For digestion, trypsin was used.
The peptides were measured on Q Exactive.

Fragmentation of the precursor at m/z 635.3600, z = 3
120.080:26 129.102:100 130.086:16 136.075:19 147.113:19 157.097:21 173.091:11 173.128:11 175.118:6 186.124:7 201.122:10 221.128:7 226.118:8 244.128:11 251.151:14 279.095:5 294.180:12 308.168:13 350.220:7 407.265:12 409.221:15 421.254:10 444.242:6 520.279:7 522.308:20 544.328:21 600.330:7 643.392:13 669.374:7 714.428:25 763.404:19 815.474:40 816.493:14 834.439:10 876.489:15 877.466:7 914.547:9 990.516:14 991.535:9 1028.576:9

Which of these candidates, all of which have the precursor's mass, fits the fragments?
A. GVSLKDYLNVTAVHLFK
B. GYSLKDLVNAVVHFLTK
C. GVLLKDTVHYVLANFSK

A, sequence GVSLKDYLNVTAVHLFK.

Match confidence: 0.99
Identified fragments:
- y1, 147.113
- y2, 294.180
- y3, 407.265
- y4, 544.328
- y5, 643.392
- y6, 714.428
- y7, 815.474
- y8, 914.547
- y9, 1028.576
- b2, 157.097
- b3, 244.128
- b6, 600.330
- b7, 763.404
- b8, 876.489
- b9, 990.516
- y1-NH3, 130.086
- b3-H2O, 226.118
- a2, 129.102
- int. TA, 173.091
- int. SL-CO, 173.128
- int. SL, 201.122
- int. HL, 251.151
- int. DY, 279.095
- int. VHL, 350.220
- int. TAVH, 409.221
- int. AVHL, 421.254
- int. SLKD, 444.242
- int. LKDY, 520.279
- immonium F, 120.080
- immonium Y, 136.075